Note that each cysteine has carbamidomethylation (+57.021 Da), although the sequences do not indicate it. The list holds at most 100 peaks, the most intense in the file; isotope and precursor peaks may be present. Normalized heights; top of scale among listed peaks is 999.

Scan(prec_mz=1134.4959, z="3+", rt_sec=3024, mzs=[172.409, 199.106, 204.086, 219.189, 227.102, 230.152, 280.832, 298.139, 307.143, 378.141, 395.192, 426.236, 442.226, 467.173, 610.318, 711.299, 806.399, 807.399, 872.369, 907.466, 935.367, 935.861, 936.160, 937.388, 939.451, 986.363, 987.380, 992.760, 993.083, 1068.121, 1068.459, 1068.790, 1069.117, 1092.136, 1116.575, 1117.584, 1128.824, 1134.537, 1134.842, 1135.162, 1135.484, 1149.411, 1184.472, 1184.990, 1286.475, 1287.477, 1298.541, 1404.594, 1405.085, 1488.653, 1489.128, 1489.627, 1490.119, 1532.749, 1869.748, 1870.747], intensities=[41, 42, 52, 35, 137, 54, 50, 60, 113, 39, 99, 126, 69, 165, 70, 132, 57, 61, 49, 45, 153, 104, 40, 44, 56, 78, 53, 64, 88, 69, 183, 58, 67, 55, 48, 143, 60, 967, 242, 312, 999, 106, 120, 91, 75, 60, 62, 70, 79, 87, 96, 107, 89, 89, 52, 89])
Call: KAPEPAPDTKPAEAEPVEEEHYCDMLCCK (0.90)
Modified residues: only the fixed ones; Calculated monoisotopic mass: 3400.4720 Da; Mass error: -1.8 ppm; Share of listed intensity explained: 40%; Cleavages seen: 12 of 28; Source protein: Cyclic nucleotide-gated channel beta-1 (CNGB1, Q14028); Residues: 605-633; Precursor neutral mass: 3400.466 Da; Residues whose order the peaks leave open: K1-A2, P3-E4, P5-A6, P7-D8, K10-E15, P16-E20, C23-D24, M25-L26, C28-K29
Annotation: 307.143 y2+, 467.173 y3+, 711.299 y5+, 986.363 y7+, 1149.411 y8+, 1286.475 y9+, 1869.748 y14+, 935.367 y14++, 1298.541 y21++, 1404.594 y23++, 1488.653 y25++, 1068.121 y27+++, 426.236 b4+, 806.399 b8+, 907.466 b9+, 1532.749 b15+, 395.192 b8-NH3++, 1128.824 parent-NH3+++, 199.106 PE-CO internal, 227.102 PE internal, 230.152 TK internal, 298.139 APE internal, 610.318 PAPDTK internal, 935.861 y14++ M+1, 1068.459 y27+++ M+1, 1068.790 y27+++ M+2, 1069.117 y27+++ M+3, 1287.477 y9+ M+1, 1405.085 y23++ M+1, 1870.747 y14+ M+1

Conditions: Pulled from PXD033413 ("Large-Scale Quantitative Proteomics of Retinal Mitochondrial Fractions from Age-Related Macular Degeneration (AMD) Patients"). The sample was obtained from Homo sapiens. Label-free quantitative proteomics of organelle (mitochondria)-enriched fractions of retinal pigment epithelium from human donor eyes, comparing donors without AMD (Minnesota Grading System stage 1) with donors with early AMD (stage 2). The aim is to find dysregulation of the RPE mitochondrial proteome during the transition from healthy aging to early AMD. Sample conditions: material: retinal pigment epithelium, organelle-enriched fraction; clinical group: early AMD (Minnesota Grading System stage 2). Protease: trypsin. Acquired on Orbitrap Fusion Lumos.